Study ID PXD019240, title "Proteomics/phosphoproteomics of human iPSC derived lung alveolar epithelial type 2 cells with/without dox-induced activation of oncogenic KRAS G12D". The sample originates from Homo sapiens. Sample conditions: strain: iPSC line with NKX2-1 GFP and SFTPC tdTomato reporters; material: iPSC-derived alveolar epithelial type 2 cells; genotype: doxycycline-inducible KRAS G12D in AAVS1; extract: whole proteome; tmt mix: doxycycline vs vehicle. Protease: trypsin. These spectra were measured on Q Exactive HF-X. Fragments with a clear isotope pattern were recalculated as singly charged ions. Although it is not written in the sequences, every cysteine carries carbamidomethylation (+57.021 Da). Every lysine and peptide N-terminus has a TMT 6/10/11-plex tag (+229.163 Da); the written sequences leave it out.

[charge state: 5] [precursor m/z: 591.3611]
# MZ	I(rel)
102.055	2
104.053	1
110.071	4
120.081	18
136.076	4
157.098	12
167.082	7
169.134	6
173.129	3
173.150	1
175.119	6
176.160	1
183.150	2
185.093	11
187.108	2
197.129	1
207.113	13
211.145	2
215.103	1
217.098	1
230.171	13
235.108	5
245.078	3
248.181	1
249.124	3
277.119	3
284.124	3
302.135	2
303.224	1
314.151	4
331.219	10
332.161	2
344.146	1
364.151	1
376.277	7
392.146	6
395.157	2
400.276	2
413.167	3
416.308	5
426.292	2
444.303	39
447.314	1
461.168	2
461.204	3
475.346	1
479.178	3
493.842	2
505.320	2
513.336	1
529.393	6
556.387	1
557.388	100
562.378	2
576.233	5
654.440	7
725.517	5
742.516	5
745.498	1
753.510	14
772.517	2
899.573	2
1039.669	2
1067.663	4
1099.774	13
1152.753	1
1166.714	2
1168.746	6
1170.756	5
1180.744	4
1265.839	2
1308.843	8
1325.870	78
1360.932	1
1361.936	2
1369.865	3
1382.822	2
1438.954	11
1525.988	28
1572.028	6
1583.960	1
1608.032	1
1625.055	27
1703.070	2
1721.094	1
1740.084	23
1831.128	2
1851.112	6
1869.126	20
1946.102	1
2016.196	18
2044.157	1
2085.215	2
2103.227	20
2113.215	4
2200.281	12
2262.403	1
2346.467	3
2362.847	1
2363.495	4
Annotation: {"y1 +R": 175.119, "y4 +PKL": 742.516, "y5 +K": 1099.774, "y7 +PE": 1325.870, "y8 +I": 1438.954, "y9 +S": 1525.988, "y10 +V": 1625.055, "y11 +D": 1740.084, "y12 +E": 1869.126, "y13 +F": 2016.196, "y14 +S": 2103.227, "y15 +P": 2200.281, "b1 +T": 331.219, "b2 +L": 444.303, "b3 +L": 557.388, "b4 +P": 654.440, "b5 +V": 753.510, "y7-NH3": 1308.843, "y10-NH3": 1608.032, "y12-H2O": 1851.112, "y14-H2O": 2085.215, "b2-H2O": 426.292, "a1": 303.224, "a2": 416.308, "a3": 529.393, "a5": 725.517, "internal-PS-CO": 157.098, "internal-PS-H2O": 167.082, "internal-PV-CO": 169.134, "internal-LP-CO": 183.150, "internal-PS": 185.093, "internal-VS": 187.108, "internal-PV": 197.129, "internal-SF-CO": 207.113, "internal-LP": 211.145, "internal-DV": 215.103, "internal-SF-H2O": 217.098, "internal-SF": 235.108, "internal-ED": 245.078, "internal-FE-CO": 249.124, "internal-FE": 277.119, "internal-DVS-H2O": 284.124, "internal-DVS": 302.135, "internal-PSF-H2O": 314.151, "internal-PSF": 332.161, "internal-EDV": 344.146, "internal-SFE": 364.151, "internal-FED": 392.146, "internal-PSFE": 461.204, "internal-SFED": 479.178, "internal-PSFED": 576.233, "Imm-E": 102.055, "Imm-F": 120.081, "cleaved tag": 230.171}
Sequence: TLLPVPSFEDVSIPEKPKLR
Estimated confidence: almost certain, 99%
Precursor mass error: +0.8 ppm
Bond coverage: 16 of 19
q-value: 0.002
From protein: Large ribosomal subunit protein uL16m (MRPL16, Q9NX20)
Precursor neutral mass: 2951.769 Da
Residues the ladder does not order: P14-E15, P17-L19